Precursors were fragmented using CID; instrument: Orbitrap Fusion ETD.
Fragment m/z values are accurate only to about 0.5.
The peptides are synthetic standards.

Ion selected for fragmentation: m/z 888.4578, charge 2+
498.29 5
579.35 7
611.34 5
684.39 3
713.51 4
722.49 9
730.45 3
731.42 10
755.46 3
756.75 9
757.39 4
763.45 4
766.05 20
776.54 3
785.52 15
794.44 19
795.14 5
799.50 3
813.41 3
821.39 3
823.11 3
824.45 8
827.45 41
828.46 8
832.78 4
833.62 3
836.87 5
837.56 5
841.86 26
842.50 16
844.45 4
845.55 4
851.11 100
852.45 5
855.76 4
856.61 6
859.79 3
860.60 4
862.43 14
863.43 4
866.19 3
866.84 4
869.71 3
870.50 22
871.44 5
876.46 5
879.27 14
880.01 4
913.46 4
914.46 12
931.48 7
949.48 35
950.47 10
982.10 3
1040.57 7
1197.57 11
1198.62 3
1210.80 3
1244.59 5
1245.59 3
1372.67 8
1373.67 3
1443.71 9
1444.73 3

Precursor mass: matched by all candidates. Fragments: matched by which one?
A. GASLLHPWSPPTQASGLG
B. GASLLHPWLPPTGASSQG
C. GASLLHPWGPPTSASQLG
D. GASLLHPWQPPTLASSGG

Best fit: A
Matched b and y ions stand at 16 for A, 7 for B, 10 for C and 7 for D.

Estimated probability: 99%
Fragment annotation: b(6) (579.35); b(14)^2+ (722.49); y(8) (730.45); b(15)^2+ (766.05); b(16)-18^2+ (785.52); b(16)^2+ (794.44); y(16)^2+ (824.45); y(9) (827.45); y(9) iso1 (828.46); b(8)-18 (844.45); b(17)^2+ or y(17)-18^2+ (851.11); b(8) (862.43); b(8) iso1 (863.43); prec-18^2+ (879.27); y(10) (914.46); b(9)-18 (931.48); b(9) (949.48); b(9) iso1 (950.47); y(12) (1197.57); y(12) iso1 (1198.62); b(12) (1244.59); b(12) iso1 (1245.59); b(13) (1372.67); b(13) iso1 (1373.67); b(14) (1443.71); b(14) iso1 (1444.73)